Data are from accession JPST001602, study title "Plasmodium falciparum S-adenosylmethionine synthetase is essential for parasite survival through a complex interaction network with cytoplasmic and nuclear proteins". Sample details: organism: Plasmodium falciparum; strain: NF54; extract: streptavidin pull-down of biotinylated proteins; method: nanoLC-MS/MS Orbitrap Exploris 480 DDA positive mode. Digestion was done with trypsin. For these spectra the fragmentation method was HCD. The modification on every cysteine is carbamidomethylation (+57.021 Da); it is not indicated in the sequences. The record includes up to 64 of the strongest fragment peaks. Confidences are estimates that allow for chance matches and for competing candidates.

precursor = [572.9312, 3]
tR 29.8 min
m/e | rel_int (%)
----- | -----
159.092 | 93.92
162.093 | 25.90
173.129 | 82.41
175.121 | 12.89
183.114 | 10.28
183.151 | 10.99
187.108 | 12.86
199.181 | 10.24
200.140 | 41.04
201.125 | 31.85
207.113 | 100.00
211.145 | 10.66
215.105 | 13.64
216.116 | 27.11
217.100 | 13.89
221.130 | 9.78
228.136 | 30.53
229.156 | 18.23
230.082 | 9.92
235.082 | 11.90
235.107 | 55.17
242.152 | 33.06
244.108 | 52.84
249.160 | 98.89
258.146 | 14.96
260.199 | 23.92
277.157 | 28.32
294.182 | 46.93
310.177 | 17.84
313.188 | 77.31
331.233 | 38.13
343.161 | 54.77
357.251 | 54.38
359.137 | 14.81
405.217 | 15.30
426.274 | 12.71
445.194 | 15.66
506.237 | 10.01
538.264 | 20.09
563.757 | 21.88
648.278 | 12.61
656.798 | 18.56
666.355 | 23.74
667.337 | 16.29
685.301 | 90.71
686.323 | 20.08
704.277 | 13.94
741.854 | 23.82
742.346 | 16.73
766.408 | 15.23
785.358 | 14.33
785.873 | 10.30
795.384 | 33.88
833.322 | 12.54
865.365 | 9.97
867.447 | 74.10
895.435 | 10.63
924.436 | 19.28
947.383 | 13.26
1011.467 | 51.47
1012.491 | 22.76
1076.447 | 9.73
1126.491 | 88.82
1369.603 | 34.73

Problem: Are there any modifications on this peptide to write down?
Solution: No, nothing to report.

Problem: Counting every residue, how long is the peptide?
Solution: 14 amino acid residues.

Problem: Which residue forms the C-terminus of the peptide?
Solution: K (lysine).

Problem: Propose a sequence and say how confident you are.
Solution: FSIGWDSEEKDEFK
Reliability: 0.99

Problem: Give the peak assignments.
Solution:
ion	m/z
a2	207.113
W immonium	159.092
y11++	685.301
y9	1126.491
int(SI-CO)	173.129
b2	235.107
int(GW)	244.108
y8	1011.467
y2	294.182
y11	1369.603
y6	795.384
int(SI)	201.125
y2-NH3	277.157
int(GW-CO)	216.116
y12++	741.854
y5	666.355
y9++	563.757
y7	924.436
y10++	656.798
b4	405.217
int(EK)	258.146
int(GWD)	359.137
y13++	785.358
b2-H2O	217.100
y10-NH3++	648.278
int(SI-H2O)	183.114
y8++	506.237